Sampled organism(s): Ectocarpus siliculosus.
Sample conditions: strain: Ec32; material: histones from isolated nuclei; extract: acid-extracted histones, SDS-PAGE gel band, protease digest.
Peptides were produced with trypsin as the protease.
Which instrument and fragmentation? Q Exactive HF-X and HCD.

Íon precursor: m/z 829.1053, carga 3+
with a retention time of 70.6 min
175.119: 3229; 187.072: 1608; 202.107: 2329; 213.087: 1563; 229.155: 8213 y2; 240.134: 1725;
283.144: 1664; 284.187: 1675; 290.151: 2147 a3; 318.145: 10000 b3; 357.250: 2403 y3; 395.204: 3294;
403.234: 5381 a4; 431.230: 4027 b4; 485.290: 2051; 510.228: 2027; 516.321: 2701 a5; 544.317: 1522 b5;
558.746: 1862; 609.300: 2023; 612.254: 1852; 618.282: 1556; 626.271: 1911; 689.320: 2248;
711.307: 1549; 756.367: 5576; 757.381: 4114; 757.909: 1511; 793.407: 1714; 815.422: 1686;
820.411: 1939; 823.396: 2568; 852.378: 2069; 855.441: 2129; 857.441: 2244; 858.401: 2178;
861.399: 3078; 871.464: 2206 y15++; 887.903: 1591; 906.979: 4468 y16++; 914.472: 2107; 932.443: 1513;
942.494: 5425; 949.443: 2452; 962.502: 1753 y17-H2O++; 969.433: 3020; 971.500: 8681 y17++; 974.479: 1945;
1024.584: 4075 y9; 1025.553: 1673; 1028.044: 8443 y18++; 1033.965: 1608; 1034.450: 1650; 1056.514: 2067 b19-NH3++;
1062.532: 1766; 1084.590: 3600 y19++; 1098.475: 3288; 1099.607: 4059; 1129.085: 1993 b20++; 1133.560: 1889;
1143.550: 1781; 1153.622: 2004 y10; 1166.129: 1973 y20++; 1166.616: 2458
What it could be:
  GPYLLEALDTMKEPTRPTDKPL | good
Modifications: none
Molecular formula: C111H181N27O35S
Monoisotopic mass: 2484.2934 Da
Error: +0.3 ppm
Cleavages seen: 10 of 21
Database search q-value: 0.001
Taxon: Ectocarpus siliculosus
Precursor neutral mass: 2484.294 Da
Peptide ends: one end was not made by the enzyme